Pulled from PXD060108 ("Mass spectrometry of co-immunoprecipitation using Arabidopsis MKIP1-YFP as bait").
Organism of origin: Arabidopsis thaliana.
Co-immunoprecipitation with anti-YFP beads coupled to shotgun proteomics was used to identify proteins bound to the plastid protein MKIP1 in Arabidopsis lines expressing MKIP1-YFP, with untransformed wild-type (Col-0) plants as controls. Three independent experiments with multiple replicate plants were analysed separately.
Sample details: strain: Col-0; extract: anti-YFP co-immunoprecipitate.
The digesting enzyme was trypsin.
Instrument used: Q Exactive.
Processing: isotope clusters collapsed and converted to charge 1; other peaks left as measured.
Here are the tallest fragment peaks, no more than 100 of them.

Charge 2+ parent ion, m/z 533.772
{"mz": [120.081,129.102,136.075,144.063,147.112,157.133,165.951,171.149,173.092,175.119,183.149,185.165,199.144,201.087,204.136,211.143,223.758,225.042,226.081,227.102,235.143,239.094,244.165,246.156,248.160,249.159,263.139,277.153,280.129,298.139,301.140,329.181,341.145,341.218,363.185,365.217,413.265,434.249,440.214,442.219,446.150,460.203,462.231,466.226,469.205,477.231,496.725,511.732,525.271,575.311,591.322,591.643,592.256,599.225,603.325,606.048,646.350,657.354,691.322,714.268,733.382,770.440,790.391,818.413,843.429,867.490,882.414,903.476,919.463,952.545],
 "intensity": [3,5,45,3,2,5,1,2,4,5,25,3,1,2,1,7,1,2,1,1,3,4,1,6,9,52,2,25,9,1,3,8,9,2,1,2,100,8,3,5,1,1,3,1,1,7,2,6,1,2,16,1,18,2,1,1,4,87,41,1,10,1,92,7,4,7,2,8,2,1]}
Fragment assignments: 129.102 -> y1-18; 136.075 -> immonium Y; 147.112 -> y1; 171.149 -> int(VV-28); 199.144 -> int(VV); 248.160 -> y2; 249.159 -> a2; 277.153 -> b2; 363.185 -> y3; 446.150 -> int(DNDT); 460.203 -> y4-17; 477.231 -> y4; 592.256 -> y5; 691.322 -> y6; 790.391 -> y7; 903.476 -> y8
Possible sequences:
* YLVVDNDTK	99%
Mods: none
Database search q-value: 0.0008
Neutral mass: 1065.529 Da